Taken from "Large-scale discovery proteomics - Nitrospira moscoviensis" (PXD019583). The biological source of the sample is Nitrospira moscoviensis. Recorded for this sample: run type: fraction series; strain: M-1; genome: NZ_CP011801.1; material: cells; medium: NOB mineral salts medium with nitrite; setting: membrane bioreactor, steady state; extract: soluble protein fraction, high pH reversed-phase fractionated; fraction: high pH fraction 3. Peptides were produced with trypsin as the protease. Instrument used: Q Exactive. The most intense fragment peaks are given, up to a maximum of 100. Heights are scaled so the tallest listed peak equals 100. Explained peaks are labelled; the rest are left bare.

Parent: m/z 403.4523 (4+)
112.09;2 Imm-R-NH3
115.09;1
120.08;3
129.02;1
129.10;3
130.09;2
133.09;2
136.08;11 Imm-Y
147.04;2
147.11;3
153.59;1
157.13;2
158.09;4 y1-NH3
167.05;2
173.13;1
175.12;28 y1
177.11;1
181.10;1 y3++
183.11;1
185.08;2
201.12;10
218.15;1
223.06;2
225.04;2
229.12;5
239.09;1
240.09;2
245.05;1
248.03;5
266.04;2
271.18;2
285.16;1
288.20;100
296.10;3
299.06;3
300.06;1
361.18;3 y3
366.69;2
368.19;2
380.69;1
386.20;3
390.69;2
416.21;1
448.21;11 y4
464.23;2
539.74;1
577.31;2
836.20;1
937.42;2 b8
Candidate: RKGDGMYELISGER
Estimated probability: 90%
Molecular formula: C67H111N21O23S; Theoretical neutral mass: 1609.7882 Da; Precursor mass error: -5.0 ppm; Intensity explained: 25%; Bonds covered: 4 of 13; Organism: Nitrospira moscoviensis